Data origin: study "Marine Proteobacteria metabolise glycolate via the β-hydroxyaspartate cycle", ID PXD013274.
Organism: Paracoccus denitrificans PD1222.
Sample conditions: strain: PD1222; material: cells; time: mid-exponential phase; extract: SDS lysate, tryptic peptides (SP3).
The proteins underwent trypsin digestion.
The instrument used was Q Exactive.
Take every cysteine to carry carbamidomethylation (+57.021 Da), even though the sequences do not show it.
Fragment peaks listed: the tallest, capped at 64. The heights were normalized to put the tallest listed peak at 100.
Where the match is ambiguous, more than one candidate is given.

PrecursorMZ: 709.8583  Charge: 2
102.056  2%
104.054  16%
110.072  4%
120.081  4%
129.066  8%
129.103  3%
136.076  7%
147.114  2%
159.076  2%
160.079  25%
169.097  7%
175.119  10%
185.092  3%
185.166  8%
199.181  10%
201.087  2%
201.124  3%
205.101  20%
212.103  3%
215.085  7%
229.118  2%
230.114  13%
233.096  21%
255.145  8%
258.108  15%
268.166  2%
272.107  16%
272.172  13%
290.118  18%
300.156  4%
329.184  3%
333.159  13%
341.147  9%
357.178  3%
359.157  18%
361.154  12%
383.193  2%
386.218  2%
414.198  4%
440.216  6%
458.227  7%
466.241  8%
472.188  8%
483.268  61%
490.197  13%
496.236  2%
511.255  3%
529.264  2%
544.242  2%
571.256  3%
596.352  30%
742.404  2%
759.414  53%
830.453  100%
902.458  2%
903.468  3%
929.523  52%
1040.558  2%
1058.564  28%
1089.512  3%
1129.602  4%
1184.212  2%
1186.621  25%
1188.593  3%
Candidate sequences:
  MTGAEVAYLPNPR | very strong
Modifications: none
Formula: C62H99N17O19S
Explained intensity: 83%
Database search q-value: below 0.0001
Organism: Paracoccus denitrificans
Neutral mass: 1417.702 Da
Residues whose order the peaks leave open: M1-T2
Assigned peaks: 102.056 (Imm-E), 104.054 (Imm-M), 129.066 (internal GA), 136.076 (Imm-Y), 159.076 (internal TG), 175.119 (y1), 201.087 (internal AE), 201.124 (internal EV-CO), 205.101 (a2), 212.103 (internal PN), 215.085 (b2-H2O), 229.118 (internal EV), 230.114 (internal TGA), 233.096 (b2), 255.145 (y2-NH3), 258.108 (internal GAE), 272.107 (b3-H2O), 272.172 (y2), 290.118 (b3), 300.156 (internal AEV), 333.159 (a4), 357.178 (internal GAEV), 359.157 (internal TGAE), 361.154 (b4), 386.218 (y3), 466.241 (y4-NH3), 472.188 (b5-H2O), 483.268 (y4), 490.197 (b5), 571.256 (b6-H2O), 596.352 (y5), 759.414 (y6), 830.453 (y7), 929.523 (y8), 1040.558 (y9-H2O), 1058.564 (y9), 1129.602 (y10), 1186.621 (y11)